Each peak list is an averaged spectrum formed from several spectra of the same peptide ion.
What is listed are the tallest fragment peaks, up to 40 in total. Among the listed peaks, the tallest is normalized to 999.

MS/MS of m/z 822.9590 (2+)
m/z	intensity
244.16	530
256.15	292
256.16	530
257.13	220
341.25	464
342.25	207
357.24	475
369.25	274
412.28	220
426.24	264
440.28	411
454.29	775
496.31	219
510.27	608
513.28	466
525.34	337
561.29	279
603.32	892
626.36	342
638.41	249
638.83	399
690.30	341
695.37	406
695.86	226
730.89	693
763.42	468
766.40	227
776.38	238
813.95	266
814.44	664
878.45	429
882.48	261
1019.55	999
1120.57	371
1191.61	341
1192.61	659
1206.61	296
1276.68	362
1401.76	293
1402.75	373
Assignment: LAAIAWHDELAPLPK - near certain, 99%
Mods: none
Theoretical neutral mass: 1643.9035 Da
Backbone bonds with an ion: 13 of 14
Order taken from the database: P14-K15
Peaks accounted for: y2 = 244.16 | b3 = 256.16 | a4 = 341.25 | y3 = 357.24 | b4 = 369.25 | b5 = 440.28 | y4 = 454.29 | y9++ = 510.27 | y5 = 525.34 | y10++ = 603.32 | b6 = 626.36 | y6 = 638.41 | y11++ = 638.83 | y12++ = 695.37 | y12++ isotope = 695.86 | y13++ = 730.89 | b7 = 763.42 | y14++ = 766.40 | parent-H2O++ = 813.95 | parent-NH3++ = 814.44 | b8 = 878.45 | y8 = 882.48 | y9 = 1019.55 | b10 = 1120.57 | b11 = 1191.61 | y11 = 1276.68 | b13 = 1401.76 | b13 isotope = 1402.75

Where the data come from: Species: Zea mays. Fragmentation used: CID.